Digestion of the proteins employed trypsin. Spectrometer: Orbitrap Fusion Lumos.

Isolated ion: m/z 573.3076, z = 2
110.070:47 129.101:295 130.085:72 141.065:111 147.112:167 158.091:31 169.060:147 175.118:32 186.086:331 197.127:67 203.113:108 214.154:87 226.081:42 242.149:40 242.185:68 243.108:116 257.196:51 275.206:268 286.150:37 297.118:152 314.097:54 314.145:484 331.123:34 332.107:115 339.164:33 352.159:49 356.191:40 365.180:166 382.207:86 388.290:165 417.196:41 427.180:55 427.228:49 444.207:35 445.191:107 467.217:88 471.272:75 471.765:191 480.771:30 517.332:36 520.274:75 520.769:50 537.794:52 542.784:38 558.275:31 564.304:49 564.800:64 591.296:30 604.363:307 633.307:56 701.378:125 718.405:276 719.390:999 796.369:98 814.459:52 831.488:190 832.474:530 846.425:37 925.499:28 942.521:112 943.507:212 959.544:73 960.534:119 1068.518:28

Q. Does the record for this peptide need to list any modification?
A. Yes. Modification list: deamidation on N5.

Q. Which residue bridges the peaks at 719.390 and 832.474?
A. The two peaks differ by 113.084; this matches leucine or isoleucine (L/I), residue mass 113.084.

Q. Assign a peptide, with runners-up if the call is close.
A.
1. ANQIN(deam)SEIKK: near certain

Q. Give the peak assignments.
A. 147.112 [y1]; 275.206 [y2]; 388.290 [y3]; 517.332 [y4]; 604.363 [y5]; 719.390 [y6]; 832.474 [y7]; 960.534 [y8]; 480.771 [y8^2]; 537.794 [y9^2]; 186.086 [b2]; 314.145 [b3]; 427.228 [b4]; 129.101 [y1-H2O]; 130.085 [y1-NH3]; 257.196 [y2-H2O]; 701.378 [y6-H2O]; 814.459 [y7-H2O]; 942.521 [y8-H2O]; 943.507 [y8-NH3]; 471.765 [y8-H2O^2]; 169.060 [b2-NH3]; 297.118 [b3-NH3]; 158.091 [a2]; 286.150 [a3]; 564.304 [precursor-H2O^2]; 564.800 [precursor-NH3^2]; 214.154 [int(QI-CO)]; 242.149 [int(QI)]; 242.185 [int(IK)]; 243.108 [int(NQ)]; 314.097 [int(N(deam)SE-H2O)]; 332.107 [int(N(deam)SE)]; 356.191 [int(NQI)]; 444.207 [int(QIN(deam)S)]; 445.191 [int(IN(deam)SE)]

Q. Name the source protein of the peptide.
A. RNA polymerase Rpb6 (Fjoh_3468, A5FE80), residues 38 to 47.

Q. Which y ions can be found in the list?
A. y1, y2, y3, y4, y5, y6, y7, y8 and y9.